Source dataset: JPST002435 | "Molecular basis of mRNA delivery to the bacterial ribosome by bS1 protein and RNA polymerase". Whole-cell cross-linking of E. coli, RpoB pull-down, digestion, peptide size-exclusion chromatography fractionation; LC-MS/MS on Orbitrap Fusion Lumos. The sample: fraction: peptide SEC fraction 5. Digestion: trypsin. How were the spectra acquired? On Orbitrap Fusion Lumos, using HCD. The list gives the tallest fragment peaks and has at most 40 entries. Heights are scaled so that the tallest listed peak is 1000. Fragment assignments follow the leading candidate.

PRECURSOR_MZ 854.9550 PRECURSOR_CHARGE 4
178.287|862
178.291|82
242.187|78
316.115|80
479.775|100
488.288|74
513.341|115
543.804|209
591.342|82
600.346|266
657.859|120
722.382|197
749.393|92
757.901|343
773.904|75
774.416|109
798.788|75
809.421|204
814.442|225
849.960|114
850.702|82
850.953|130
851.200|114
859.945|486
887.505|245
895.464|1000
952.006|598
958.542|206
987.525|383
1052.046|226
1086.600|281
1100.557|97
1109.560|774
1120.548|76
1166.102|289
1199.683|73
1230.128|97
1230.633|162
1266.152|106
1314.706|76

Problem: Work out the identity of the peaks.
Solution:
m/z 895.464: y16 2+
m/z 1109.560: y20 2+
m/z 952.006: y17 2+
m/z 859.945: y15 2+
m/z 987.525: y18 2+
m/z 757.901: b14 2+
m/z 1166.102: y21 2+
m/z 1086.600: b10
m/z 600.346: b11 2+
m/z 887.505: b8
m/z 1052.046: y19 2+
m/z 814.442: b15 2+
m/z 543.804: b10 2+
m/z 958.542: b9
m/z 809.421: y14 2+
m/z 722.382: b13 2+
m/z 1230.633: y22 2+ isotope
m/z 850.953: parent-NH3 4+ isotope
m/z 657.859: b12 2+
m/z 513.341: b5
m/z 849.960: b16 2+
m/z 851.200: parent-NH3 4+ 2nd isotope
m/z 774.416: b7
m/z 479.775: b9 2+
m/z 1100.557: y20-H2O 2+
m/z 1230.128: y22 2+
m/z 749.393: b14-NH3 2+
m/z 591.342: b11-H2O 2+
m/z 850.702: parent-NH3 4+
m/z 316.115: internal DEA
m/z 242.187: b2
m/z 1314.706: b12
m/z 1120.548: y9
m/z 773.904: y13 2+
m/z 1199.683: b11

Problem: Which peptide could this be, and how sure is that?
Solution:
1. KLTGLC(cam)TLAQLDEALATADVLVM(ox)LVDHSQFK	99%